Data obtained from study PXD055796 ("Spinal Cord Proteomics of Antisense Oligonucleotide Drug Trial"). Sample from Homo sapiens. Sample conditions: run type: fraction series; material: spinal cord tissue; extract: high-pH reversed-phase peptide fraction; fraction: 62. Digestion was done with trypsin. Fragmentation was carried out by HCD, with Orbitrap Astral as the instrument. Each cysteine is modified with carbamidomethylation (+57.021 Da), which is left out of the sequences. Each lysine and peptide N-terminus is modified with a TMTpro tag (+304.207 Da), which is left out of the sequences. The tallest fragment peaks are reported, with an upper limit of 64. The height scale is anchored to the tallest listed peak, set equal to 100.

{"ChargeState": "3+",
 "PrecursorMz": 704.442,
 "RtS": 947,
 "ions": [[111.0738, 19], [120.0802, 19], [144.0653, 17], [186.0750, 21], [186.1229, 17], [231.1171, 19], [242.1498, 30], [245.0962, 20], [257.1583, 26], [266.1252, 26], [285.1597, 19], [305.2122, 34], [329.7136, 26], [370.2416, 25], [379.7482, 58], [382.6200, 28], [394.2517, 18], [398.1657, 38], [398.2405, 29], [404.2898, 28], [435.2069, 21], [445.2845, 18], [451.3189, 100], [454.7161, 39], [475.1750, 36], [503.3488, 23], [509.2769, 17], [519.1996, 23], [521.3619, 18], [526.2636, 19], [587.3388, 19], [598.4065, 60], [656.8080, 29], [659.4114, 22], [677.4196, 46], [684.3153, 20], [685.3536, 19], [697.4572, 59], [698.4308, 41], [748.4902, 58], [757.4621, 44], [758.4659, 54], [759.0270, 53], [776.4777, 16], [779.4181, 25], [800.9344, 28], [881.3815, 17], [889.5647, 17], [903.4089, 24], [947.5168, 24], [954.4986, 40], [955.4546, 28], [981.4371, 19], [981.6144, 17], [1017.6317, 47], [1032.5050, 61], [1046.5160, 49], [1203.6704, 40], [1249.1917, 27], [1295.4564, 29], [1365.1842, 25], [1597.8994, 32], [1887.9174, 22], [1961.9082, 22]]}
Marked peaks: {"451.3189": "y1", "697.4572": "y3", "981.6144": "y6", "404.2898": "b1", "503.3488": "b2", "677.4196": "b4", "776.4777": "b5", "889.5647": "b6", "1017.6317": "b7", "659.4114": "b4-H2O", "758.4659": "b5-H2O", "748.4902": "a5", "698.4308": "precursor-H2O 3+", "398.2405": "internal LGNI", "120.0802": "imm. F", "305.2122": "intact tag"}
Assignment: VVSSVLQLGNIVFK, probability 0.99
Modifications: only the fixed ones | Calculated mass: 2110.3011 Da | Matched intensity: 31% | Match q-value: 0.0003 | Protein: Myosin-11 (MYH11, P35749) | Position in protein: 349-362 | Measured neutral mass: 2110.304 Da | Residues whose order the peaks leave open: G9-I11, V12-F13